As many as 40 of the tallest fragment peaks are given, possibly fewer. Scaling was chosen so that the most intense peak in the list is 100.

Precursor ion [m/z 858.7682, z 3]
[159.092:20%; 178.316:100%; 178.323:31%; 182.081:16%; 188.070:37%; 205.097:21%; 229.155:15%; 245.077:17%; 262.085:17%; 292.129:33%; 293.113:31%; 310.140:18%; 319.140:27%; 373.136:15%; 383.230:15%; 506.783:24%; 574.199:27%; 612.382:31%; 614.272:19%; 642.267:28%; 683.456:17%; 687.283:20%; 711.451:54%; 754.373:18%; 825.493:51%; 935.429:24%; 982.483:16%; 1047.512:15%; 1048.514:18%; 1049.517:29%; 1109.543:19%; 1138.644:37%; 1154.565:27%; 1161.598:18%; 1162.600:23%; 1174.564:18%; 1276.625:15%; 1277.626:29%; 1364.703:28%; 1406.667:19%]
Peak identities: 262.09 (b2); 614.27 (a6); 642.27 (b6); 754.37 (y7); 982.48 (y9); 1109.54 (b10); 1154.57 (y11); 1364.70 (y13)
Peptide matches:
1) TC[Carbamidomethyl]TAAHPELKTPLTAN[Deamidated]ITKSGNTF [85%]
Mods: carbamidomethylation on C2 and deamidation on N16
Formula: C111H180N30O38S
Calculated mass: 2573.2796 Da
Precursor mass error: +1.2 ppm
Explained intensity: 17%
Bonds covered: 7 of 23
Precursor neutral mass: 2573.283 Da
Order taken from the database: T1-C2, T3-H6, P7-K10, P12-L13, T14-A15, N16-I17, T18-F24

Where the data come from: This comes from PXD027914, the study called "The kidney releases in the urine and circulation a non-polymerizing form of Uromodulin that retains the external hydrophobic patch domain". The sample was prepared from Homo sapiens. Recorded for this sample: method: Orbitrap Fusion Lumos, chymotrypsin digest, EThcD. enzyme=chymotrypsin. Fragmentation method: HCD.